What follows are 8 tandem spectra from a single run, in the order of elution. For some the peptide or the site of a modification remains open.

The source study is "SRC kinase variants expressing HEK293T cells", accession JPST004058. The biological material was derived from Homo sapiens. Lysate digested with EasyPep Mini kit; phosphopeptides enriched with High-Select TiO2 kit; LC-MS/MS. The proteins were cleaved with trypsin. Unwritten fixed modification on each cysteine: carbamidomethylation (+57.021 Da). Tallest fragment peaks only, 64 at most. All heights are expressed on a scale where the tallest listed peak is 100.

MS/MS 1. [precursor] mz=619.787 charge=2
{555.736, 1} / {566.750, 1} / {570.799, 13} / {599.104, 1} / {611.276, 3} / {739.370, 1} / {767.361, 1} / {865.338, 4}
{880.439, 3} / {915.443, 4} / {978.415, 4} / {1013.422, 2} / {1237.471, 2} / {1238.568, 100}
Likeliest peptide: KPS(+79.97)EDEVLNK
Match probability: 0.90
Alternatives: none in contention
Monoisotopic mass: 1237.5591 Da | Stretches of unproven order: S3-V7, N9-K10
Annotation:
{555.736, 1} y9++ / {566.750, 1} none / {570.799, 13} precursor-H3PO4++ / {599.104, 1} none / {611.276, 3} precursor-NH3++ / {739.370, 1} none / {767.361, 1} b7-H3PO4 / {865.338, 4} b7
{880.439, 3} b8-H3PO4 / {915.443, 4} y8-H3PO4 / {978.415, 4} b8 / {1013.422, 2} y8 / {1237.471, 2} none / {1238.568, 100} precursor

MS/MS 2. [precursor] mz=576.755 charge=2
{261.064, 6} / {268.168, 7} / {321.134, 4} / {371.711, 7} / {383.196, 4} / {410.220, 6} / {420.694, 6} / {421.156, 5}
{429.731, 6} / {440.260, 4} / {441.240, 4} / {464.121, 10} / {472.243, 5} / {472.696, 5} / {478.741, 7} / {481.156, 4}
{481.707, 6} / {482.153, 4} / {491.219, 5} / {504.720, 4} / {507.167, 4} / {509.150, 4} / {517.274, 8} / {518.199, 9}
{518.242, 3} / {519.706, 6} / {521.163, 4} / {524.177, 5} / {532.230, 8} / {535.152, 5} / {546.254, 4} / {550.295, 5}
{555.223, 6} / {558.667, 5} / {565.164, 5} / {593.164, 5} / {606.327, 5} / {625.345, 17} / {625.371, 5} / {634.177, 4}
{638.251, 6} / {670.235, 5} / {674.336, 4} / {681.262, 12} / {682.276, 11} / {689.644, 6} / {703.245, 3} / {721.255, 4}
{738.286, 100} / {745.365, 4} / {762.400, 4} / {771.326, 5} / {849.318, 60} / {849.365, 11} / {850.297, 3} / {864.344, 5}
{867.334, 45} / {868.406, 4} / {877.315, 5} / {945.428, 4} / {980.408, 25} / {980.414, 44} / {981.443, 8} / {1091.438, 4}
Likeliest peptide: ATIEGYY(+79.97)QK
Match probability: 0.95
Alternatives: none in contention
Monoisotopic mass: 1151.4900 Da | Stretches of unproven order: A1-T2, Y7-K9
Annotation:
{261.064, 6} none / {268.168, 7} b3-H2O / {321.134, 4} none / {371.711, 7} none / {383.196, 4} none / {410.220, 6} none / {420.694, 6} none / {421.156, 5} none
{429.731, 6} none / {440.260, 4} none / {441.240, 4} none / {464.121, 10} internal GYY(+79.97) / {472.243, 5} b5 / {472.696, 5} none / {478.741, 7} none / {481.156, 4} none
{481.707, 6} y7-H2O++ / {482.153, 4} none / {491.219, 5} none / {504.720, 4} none / {507.167, 4} none / {509.150, 4} none / {517.274, 8} none / {518.199, 9} y3
{518.242, 3} none / {519.706, 6} none / {521.163, 4} none / {524.177, 5} none / {532.230, 8} y8-H2O++ / {535.152, 5} none / {546.254, 4} none / {550.295, 5} none
{555.223, 6} none / {558.667, 5} none / {565.164, 5} none / {593.164, 5} internal EGYY(+79.97) / {606.327, 5} none / {625.345, 17} none / {625.371, 5} none / {634.177, 4} none
{638.251, 6} none / {670.235, 5} none / {674.336, 4} none / {681.262, 12} y4 / {682.276, 11} none / {689.644, 6} none / {703.245, 3} none / {721.255, 4} y5-NH3
{738.286, 100} y5 / {745.365, 4} none / {762.400, 4} none / {771.326, 5} none / {849.318, 60} y6-H2O / {849.365, 11} none / {850.297, 3} y6-NH3 / {864.344, 5} none
{867.334, 45} y6 / {868.406, 4} none / {877.315, 5} none / {945.428, 4} none / {980.408, 25} none / {980.414, 44} y7 / {981.443, 8} none / {1091.438, 4} none

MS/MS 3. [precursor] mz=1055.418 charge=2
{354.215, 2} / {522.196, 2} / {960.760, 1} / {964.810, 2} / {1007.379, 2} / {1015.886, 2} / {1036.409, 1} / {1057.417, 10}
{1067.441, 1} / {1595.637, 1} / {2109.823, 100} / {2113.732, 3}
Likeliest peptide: (-17.03)-QGSEHTY(+79.97)ESCGDGVPAPQK
Match probability: 0.40
Alternatives: (-17.03)-QGSEHTYES(+79.97)CGDGVPAPQK (prob. 0.10); (-17.03)-QGSEHT(+79.97)YESCGDGVPAPQK (prob. 0.10)
Annotation under the best match:
{354.215, 2} y3-H2O / {522.196, 2} b5 / {960.760, 1} none / {964.810, 2} none / {1007.379, 2} none / {1015.886, 2} none / {1036.409, 1} none / {1057.417, 10} none
{1067.441, 1} none / {1595.637, 1} none / {2109.823, 100} precursor / {2113.732, 3} none

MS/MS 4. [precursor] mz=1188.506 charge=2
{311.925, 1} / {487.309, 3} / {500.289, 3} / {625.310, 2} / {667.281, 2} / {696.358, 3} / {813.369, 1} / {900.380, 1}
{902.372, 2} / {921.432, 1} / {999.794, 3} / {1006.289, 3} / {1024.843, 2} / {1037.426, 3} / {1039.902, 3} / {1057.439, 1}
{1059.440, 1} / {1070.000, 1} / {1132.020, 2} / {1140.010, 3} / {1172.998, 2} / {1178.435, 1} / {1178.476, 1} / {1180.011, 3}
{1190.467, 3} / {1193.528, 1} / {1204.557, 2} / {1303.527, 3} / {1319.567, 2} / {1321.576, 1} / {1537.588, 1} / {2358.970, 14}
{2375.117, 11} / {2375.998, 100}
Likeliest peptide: QQT(+79.97)QQVQSPVDSATMS(+79.97)PVER
Match probability: 0.30
Alternatives: QQTQQVQS(+79.97)PVDSATMS(+79.97)PVER (prob. 0.25)
Annotation under the best match:
{311.925, 1} none / {487.309, 3} none / {500.289, 3} y4 / {625.310, 2} none / {667.281, 2} y5 / {696.358, 3} none / {813.369, 1} none / {900.380, 1} none
{902.372, 2} none / {921.432, 1} none / {999.794, 3} none / {1006.289, 3} none / {1024.843, 2} none / {1037.426, 3} none / {1039.902, 3} none / {1057.439, 1} y9
{1059.440, 1} none / {1070.000, 1} none / {1132.020, 2} none / {1140.010, 3} none / {1172.998, 2} none / {1178.435, 1} none / {1178.476, 1} none / {1180.011, 3} none
{1190.467, 3} none / {1193.528, 1} none / {1204.557, 2} b10 / {1303.527, 3} none / {1319.567, 2} b11 / {1321.576, 1} none / {1537.588, 1} none / {2358.970, 14} none
{2375.117, 11} none / {2375.998, 100} precursor

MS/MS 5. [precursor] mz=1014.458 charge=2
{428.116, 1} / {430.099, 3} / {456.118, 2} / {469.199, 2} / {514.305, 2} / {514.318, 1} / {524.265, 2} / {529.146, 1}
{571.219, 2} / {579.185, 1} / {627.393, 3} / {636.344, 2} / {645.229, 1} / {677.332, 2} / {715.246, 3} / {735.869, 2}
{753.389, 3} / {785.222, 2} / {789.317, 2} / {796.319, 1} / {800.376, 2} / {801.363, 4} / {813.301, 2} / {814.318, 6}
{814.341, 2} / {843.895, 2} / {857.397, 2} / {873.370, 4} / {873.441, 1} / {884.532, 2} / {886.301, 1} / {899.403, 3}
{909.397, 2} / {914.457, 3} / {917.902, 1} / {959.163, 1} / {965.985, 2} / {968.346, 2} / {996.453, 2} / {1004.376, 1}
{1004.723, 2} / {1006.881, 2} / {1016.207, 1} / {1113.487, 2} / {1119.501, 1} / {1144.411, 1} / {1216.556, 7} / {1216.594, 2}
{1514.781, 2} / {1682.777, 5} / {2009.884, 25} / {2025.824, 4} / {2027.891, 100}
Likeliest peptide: ETDPDY(+79.97)EDVSVALPNKR
Match probability: 0.90
Alternatives: none in contention
Monoisotopic mass: 2026.8885 Da | Stretches of unproven order: E1-T2, P4-V9, S10-A12, P14-R17
Annotation:
{428.116, 1} none / {430.099, 3} none / {456.118, 2} none / {469.199, 2} none / {514.305, 2} y4 / {514.318, 1} none / {524.265, 2} none / {529.146, 1} none
{571.219, 2} none / {579.185, 1} none / {627.393, 3} y5 / {636.344, 2} none / {645.229, 1} none / {677.332, 2} none / {715.246, 3} none / {735.869, 2} none
{753.389, 3} none / {785.222, 2} none / {789.317, 2} none / {796.319, 1} none / {800.376, 2} none / {801.363, 4} none / {813.301, 2} none / {814.318, 6} none
{814.341, 2} none / {843.895, 2} none / {857.397, 2} none / {873.370, 4} none / {873.441, 1} none / {884.532, 2} y8 / {886.301, 1} none / {899.403, 3} y15++
{909.397, 2} none / {914.457, 3} none / {917.902, 1} none / {959.163, 1} none / {965.985, 2} none / {968.346, 2} none / {996.453, 2} none / {1004.376, 1} none
{1004.723, 2} none / {1006.881, 2} none / {1016.207, 1} none / {1113.487, 2} none / {1119.501, 1} none / {1144.411, 1} none / {1216.556, 7} none / {1216.594, 2} none
{1514.781, 2} none / {1682.777, 5} y14 / {2009.884, 25} none / {2025.824, 4} none / {2027.891, 100} precursor

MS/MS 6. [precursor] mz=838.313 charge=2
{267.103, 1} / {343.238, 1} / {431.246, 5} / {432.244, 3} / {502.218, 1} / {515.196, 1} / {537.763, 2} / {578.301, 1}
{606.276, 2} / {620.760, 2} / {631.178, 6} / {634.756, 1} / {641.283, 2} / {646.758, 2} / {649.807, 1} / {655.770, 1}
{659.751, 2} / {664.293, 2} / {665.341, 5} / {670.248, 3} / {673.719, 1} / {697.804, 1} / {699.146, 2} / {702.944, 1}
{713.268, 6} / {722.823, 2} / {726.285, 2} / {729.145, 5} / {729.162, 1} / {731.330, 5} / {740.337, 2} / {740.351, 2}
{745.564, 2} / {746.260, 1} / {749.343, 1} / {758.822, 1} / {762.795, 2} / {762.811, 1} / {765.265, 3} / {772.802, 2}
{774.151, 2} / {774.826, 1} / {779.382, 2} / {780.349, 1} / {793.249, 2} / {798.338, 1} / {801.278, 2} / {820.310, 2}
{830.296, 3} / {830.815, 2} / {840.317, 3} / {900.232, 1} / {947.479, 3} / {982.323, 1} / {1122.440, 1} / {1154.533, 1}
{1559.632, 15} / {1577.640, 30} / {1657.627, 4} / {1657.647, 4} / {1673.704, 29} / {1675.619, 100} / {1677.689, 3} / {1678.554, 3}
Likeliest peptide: YSSS(+79.97)GS(+79.97)PANSFHFK
Match probability: 0.80
Alternatives: YSS(+79.97)SGS(+79.97)PANSFHFK (prob. 0.05)
Annotation under the best match:
{267.103, 1} none / {343.238, 1} none / {431.246, 5} y3 / {432.244, 3} none / {502.218, 1} none / {515.196, 1} none / {537.763, 2} none / {578.301, 1} y4
{606.276, 2} none / {620.760, 2} y11-H3PO4++ / {631.178, 6} b6-H3PO4 / {634.756, 1} none / {641.283, 2} none / {646.758, 2} none / {649.807, 1} none / {655.770, 1} none
{659.751, 2} none / {664.293, 2} none / {665.341, 5} y5 / {670.248, 3} none / {673.719, 1} none / {697.804, 1} none / {699.146, 2} none / {702.944, 1} none
{713.268, 6} y12++ / {722.823, 2} none / {726.285, 2} none / {729.145, 5} b6 / {729.162, 1} none / {731.330, 5} none / {740.337, 2} none / {740.351, 2} none
{745.564, 2} none / {746.260, 1} none / {749.343, 1} none / {758.822, 1} none / {762.795, 2} none / {762.811, 1} none / {765.265, 3} b13++ / {772.802, 2} none
{774.151, 2} none / {774.826, 1} none / {779.382, 2} y6 / {780.349, 1} none / {793.249, 2} none / {798.338, 1} none / {801.278, 2} none / {820.310, 2} none
{830.296, 3} none / {830.815, 2} none / {840.317, 3} none / {900.232, 1} none / {947.479, 3} y8 / {982.323, 1} none / {1122.440, 1} none / {1154.533, 1} none
{1559.632, 15} none / {1577.640, 30} none / {1657.627, 4} none / {1657.647, 4} none / {1673.704, 29} none / {1675.619, 100} precursor / {1677.689, 3} none / {1678.554, 3} none

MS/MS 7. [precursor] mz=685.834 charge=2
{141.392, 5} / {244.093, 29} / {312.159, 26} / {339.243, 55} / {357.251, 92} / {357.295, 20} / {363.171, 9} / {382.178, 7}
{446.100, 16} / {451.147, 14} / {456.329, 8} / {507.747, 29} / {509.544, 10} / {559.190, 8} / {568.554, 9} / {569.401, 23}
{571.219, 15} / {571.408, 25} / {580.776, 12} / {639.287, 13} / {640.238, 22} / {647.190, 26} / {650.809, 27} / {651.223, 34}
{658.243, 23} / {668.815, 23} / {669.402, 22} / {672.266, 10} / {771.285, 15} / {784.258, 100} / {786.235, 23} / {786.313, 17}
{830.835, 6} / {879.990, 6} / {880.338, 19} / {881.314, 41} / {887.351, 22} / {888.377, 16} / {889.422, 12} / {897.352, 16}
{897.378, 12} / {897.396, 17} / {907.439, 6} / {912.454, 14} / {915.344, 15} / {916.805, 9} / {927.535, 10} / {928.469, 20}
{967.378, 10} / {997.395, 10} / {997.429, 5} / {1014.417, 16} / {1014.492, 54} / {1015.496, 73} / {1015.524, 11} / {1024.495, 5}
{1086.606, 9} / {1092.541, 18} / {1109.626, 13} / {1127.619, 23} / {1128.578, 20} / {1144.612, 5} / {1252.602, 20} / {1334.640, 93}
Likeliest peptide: ENLSY(+79.97)DLVPLK
Match probability: 0.98
Alternatives: none in contention
Monoisotopic mass: 1369.6530 Da | Stretches of unproven order: E1-N2, S4-D6, P9-K11
Annotation:
{141.392, 5} none / {244.093, 29} b2 / {312.159, 26} none / {339.243, 55} none / {357.251, 92} y3 / {357.295, 20} none / {363.171, 9} none / {382.178, 7} none
{446.100, 16} none / {451.147, 14} none / {456.329, 8} none / {507.747, 29} y8++ / {509.544, 10} none / {559.190, 8} none / {568.554, 9} none / {569.401, 23} y5
{571.219, 15} internal Y(+79.97)DLV / {571.408, 25} none / {580.776, 12} none / {639.287, 13} none / {640.238, 22} none / {647.190, 26} none / {650.809, 27} none / {651.223, 34} none
{658.243, 23} none / {668.815, 23} none / {669.402, 22} none / {672.266, 10} none / {771.285, 15} none / {784.258, 100} b6-H2O / {786.235, 23} none / {786.313, 17} none
{830.835, 6} none / {879.990, 6} none / {880.338, 19} none / {881.314, 41} none / {887.351, 22} a7 / {888.377, 16} none / {889.422, 12} none / {897.352, 16} none
{897.378, 12} none / {897.396, 17} none / {907.439, 6} none / {912.454, 14} none / {915.344, 15} b7 / {916.805, 9} none / {927.535, 10} none / {928.469, 20} none
{967.378, 10} none / {997.395, 10} b8-NH3 / {997.429, 5} none / {1014.417, 16} b8 / {1014.492, 54} y8 / {1015.496, 73} none / {1015.524, 11} none / {1024.495, 5} none
{1086.606, 9} none / {1092.541, 18} none / {1109.626, 13} none / {1127.619, 23} none / {1128.578, 20} none / {1144.612, 5} none / {1252.602, 20} none / {1334.640, 93} none

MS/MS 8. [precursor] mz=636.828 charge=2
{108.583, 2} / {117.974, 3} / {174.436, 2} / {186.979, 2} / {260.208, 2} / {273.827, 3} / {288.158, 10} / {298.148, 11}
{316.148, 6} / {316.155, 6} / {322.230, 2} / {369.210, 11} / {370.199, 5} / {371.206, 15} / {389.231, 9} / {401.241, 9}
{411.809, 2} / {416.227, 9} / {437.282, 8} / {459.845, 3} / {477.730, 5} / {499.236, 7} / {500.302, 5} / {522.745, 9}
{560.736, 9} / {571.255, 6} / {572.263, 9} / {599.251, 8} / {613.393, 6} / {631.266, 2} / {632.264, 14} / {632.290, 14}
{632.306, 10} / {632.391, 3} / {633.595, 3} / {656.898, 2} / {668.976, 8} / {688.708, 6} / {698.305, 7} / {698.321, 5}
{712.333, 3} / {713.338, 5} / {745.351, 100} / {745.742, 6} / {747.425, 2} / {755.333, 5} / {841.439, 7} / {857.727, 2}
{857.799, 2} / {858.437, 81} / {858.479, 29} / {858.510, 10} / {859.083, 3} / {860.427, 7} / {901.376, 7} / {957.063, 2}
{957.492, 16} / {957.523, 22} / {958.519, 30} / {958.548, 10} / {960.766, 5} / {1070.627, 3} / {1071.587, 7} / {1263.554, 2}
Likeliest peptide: SDLVLLY(+79.97)ELK
Match probability: 0.90
Alternatives: none in contention
Monoisotopic mass: 1271.6414 Da | Stretches of unproven order: S1-L3, E8-K10
Annotation:
{108.583, 2} none / {117.974, 3} none / {174.436, 2} none / {186.979, 2} none / {260.208, 2} none / {273.827, 3} none / {288.158, 10} a3 / {298.148, 11} none
{316.148, 6} b3 / {316.155, 6} none / {322.230, 2} none / {369.210, 11} none / {370.199, 5} none / {371.206, 15} none / {389.231, 9} y3 / {401.241, 9} none
{411.809, 2} none / {416.227, 9} none / {437.282, 8} none / {459.845, 3} none / {477.730, 5} none / {499.236, 7} none / {500.302, 5} none / {522.745, 9} none
{560.736, 9} none / {571.255, 6} none / {572.263, 9} none / {599.251, 8} none / {613.393, 6} none / {631.266, 2} none / {632.264, 14} y4 / {632.290, 14} none
{632.306, 10} none / {632.391, 3} none / {633.595, 3} none / {656.898, 2} none / {668.976, 8} none / {688.708, 6} none / {698.305, 7} none / {698.321, 5} none
{712.333, 3} none / {713.338, 5} none / {745.351, 100} y5 / {745.742, 6} none / {747.425, 2} none / {755.333, 5} none / {841.439, 7} none / {857.727, 2} none
{857.799, 2} none / {858.437, 81} y6 / {858.479, 29} none / {858.510, 10} none / {859.083, 3} none / {860.427, 7} none / {901.376, 7} none / {957.063, 2} none
{957.492, 16} y7 / {957.523, 22} none / {958.519, 30} none / {958.548, 10} none / {960.766, 5} none / {1070.627, 3} none / {1071.587, 7} none / {1263.554, 2} none